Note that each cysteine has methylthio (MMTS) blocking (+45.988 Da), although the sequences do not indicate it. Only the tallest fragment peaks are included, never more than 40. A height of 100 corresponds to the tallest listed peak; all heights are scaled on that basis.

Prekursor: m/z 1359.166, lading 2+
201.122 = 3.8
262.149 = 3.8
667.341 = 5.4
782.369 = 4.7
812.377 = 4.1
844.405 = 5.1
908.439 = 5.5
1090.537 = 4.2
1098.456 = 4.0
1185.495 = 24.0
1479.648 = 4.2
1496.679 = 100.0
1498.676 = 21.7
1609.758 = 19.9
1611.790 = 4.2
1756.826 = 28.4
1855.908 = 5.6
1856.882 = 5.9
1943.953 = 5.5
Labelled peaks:
262.149	y2
667.341	y5
782.369	y6
1098.456	y9
1185.495	y10
1496.679	y13
1609.758	y14
1756.826	y15
1855.908	y16
201.122	b2
1479.648	y13-NH3
844.405	b9-H2O
1090.537	b11-H2O
Interpretation: ISISTSGESVFLPTISSNDDEYLSR (90%)
Elemental formula: C117H185N29O45
Theoretical neutral mass: 2716.3079 Da
Share of listed intensity explained: 82%
Bonds covered: 10 of 24
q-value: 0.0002
Precursor neutral mass: 2716.317 Da
Order taken from the database: I1-S2, I3-S9, P13-I15, S17-D19, E21-L23, S24-R25

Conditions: Sample source (organism): Saccharomyces cerevisiae. Recorded for this sample: material: whole cell lysate, affinity pulldown eluate; medium: YPD; time: mid-exponential phase. Proteins were cut into peptides with trypsin. Spectrometer: Q Exactive.